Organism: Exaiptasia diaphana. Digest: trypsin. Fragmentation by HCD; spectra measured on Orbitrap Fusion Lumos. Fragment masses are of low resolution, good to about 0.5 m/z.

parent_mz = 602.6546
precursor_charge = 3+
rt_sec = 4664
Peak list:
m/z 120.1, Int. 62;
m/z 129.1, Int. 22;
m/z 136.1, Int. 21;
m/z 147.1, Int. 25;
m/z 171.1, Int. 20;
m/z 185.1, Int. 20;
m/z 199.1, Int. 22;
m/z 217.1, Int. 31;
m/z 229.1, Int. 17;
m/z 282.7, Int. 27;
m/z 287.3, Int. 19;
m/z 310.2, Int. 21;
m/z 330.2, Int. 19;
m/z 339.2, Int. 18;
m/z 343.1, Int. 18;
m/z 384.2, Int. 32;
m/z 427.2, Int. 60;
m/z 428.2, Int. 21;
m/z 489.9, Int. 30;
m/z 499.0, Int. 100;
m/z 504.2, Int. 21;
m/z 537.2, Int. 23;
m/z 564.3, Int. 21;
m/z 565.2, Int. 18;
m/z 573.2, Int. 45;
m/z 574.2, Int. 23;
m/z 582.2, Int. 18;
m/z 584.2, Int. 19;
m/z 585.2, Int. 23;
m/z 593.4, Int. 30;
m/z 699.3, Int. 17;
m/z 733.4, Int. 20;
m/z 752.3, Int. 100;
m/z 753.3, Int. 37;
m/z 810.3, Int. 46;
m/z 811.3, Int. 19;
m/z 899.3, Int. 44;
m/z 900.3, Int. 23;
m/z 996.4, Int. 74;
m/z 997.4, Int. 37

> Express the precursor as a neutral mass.
1804.942 Da, i.e. (m/z − 1.00728) × 3.

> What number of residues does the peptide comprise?
Length: 16 residues.

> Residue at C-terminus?
Residue: lysine (K).

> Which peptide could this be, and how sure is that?
LGVNPTLDPFSQNLYK [99%]

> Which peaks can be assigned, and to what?
120.1 immonium F; 129.1 y1-H2O; 136.1 immonium Y; 147.1 y1; 171.1 b2; 310.2 y2; 384.2 b4; 499.0 y8++; 537.2 y4; 564.3 b6-H2O; 582.2 b6; 752.3 y6; 753.3 y6 13C; 810.3 b8; 811.3 b8 13C; 899.3 y7; 900.3 y7 13C; 996.4 y8; 997.4 y8 13C

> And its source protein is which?
Neural cell adhesion molecule 1-like (A0A913XXA0), residues 301 to 316.

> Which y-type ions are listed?
y1, y2, y4, y6, y7 and y8.